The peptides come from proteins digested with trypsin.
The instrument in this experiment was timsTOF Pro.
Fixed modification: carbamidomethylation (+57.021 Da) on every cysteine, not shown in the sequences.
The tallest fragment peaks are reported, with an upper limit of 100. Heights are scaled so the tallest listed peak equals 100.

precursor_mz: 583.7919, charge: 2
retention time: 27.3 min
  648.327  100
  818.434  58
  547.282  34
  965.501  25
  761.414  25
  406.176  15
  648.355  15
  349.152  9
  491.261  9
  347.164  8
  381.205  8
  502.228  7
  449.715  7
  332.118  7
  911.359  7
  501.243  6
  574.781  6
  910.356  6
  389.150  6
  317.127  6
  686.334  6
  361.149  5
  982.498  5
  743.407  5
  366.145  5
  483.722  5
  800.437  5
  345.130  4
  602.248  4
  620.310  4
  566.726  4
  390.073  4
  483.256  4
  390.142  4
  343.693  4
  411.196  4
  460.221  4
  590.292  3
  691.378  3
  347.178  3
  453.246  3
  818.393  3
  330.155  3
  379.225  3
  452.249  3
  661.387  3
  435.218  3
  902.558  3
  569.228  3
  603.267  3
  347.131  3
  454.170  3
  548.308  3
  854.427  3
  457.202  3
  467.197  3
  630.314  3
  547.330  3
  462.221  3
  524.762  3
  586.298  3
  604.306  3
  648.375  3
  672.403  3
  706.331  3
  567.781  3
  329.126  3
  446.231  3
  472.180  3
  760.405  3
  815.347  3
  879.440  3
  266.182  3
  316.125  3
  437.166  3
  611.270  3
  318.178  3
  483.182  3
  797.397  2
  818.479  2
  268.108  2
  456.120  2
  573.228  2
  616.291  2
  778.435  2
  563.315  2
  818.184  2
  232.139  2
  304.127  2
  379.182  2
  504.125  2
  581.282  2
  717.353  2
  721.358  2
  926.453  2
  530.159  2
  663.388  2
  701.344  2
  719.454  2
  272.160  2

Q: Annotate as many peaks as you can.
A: 232.139 y2+, 272.160 internal GIT, 318.178 internal FGI, 332.118 b3-NH3+, 347.164 y3+, 349.152 b3+, 381.205 y7++, 389.150 b4-NH3+, 406.176 b4+, 446.231 y4+, 483.256 y9++, 501.243 b5-H2O+, 502.228 b5-NH3+, 547.282 y5+, 574.781 precursor-H2O++, 603.267 b6-NH3+, 620.310 b6+, 630.314 y6-H2O+, 648.327 y6+, 721.358 b7+, 743.407 y7-H2O+, 761.414 y7+, 800.437 y8-H2O+, 818.434 y8+, 965.501 y9+

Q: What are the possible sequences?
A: SNFGITTVDGR
Assignment confidence: 99%